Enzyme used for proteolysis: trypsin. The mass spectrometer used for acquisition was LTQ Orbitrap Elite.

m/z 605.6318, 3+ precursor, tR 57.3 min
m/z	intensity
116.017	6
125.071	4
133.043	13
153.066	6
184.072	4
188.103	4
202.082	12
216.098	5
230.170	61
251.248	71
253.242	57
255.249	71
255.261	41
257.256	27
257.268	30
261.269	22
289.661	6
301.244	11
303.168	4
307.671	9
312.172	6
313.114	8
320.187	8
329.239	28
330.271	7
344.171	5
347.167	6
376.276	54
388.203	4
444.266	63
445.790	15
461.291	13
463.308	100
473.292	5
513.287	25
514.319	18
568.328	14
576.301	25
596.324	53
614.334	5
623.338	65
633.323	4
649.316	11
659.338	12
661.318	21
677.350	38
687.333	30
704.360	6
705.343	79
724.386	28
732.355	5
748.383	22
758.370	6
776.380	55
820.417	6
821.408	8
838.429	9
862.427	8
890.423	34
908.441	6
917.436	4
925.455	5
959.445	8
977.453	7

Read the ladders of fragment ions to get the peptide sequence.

At charge 3+, a precursor m/z of 605.6318 gives a neutral mass of 1813.874 Da.

Start at 19.018 (water plus a proton) and follow the y series from the C-terminus:
y1 376.276: +357.258 = K(+229.16)
y2 463.308: +87.032 = S
y3 623.338: +160.030 = C(+57.02)
y4 724.386: +101.048 = T
y5 838.429: +114.043 = N
y6 925.455: +87.026 = S
Last y ion to whole peptide (MH+): 889.43 = an unassigned stretch

b fragments, read from the N-terminus, starting with one proton (1.007):
b1 329.239: +328.232 = V with the terminal +229.16
b2 444.266: +115.027 = D
b4 705.343: +261.077 = a gap that could be C(+57.02) + T, or M(+15.99) + N
b5 776.380: +71.037 = A
b6 890.423: +114.043 = N
b7 977.453: +87.030 = S

These singly charged ions give only part of the sequence: [TMT6plex]-VD[261.077]ANSNTC[Carbamidomethyl]SK[TMT6plex].

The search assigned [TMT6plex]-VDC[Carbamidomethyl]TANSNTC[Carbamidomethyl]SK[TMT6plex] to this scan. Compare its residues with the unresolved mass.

261.077 = C[Carbamidomethyl]T (calculated 261.078)
The peptide's calculated mass is 1813.870 Da.

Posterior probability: 99%
Interpreted peaks:
imm(C(cam)) 133.043
internal NS-H2O 184.072
internal NT-CO 188.103
internal NS 202.082
internal NT 216.098
tag ion 230.170
a1 301.244
y3-H2O++ 303.168
y3++ 312.172
b1 329.239
y1 376.276
b2 444.266
y2 463.308
a3 576.301
y3 623.338
a4 677.350
b4-H2O 687.333
b4 705.343
y4 724.386
a5 748.383
b5-H2O 758.370
b5 776.380
y5-H2O 820.417
y5-NH3 821.408
y5 838.429
a6 862.427
b6 890.423
y6-NH3 908.441
y6 925.455
b7-H2O 959.445
b7 977.453